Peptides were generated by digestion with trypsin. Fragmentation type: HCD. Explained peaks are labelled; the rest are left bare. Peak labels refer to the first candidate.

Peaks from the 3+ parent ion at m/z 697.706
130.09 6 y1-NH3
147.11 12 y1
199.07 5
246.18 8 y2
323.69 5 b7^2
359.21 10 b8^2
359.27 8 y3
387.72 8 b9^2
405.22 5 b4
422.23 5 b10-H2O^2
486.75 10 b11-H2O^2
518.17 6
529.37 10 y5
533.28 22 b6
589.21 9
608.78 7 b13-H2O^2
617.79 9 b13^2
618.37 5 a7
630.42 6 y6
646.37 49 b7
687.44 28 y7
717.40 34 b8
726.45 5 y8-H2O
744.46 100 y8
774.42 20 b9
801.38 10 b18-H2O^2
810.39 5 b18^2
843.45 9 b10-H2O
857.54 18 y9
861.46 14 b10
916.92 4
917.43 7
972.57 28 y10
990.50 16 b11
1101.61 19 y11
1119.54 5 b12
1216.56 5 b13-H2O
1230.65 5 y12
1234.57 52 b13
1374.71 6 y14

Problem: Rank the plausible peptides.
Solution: HGPLGAIAGSEEDLGGTGLLVK (0.99)

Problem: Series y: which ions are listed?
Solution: y1, y2, y3, y5, y6, y7, y8, y9, y10, y11, y12 and y14.

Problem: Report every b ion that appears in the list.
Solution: b4, b6, b7, b8, b9, b10, b11, b12, b13 and b18.

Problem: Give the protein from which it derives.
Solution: MINDY deubiquitinase domain-containing protein (AAT19DRAFT_11558, A0A2S9ZVX2, Rhodotorula toruloides), residues 52 to 73.

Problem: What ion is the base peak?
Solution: That peak, m/z 744.46, is y8: the last 8 residues (GGTGLLVK), charge 1+.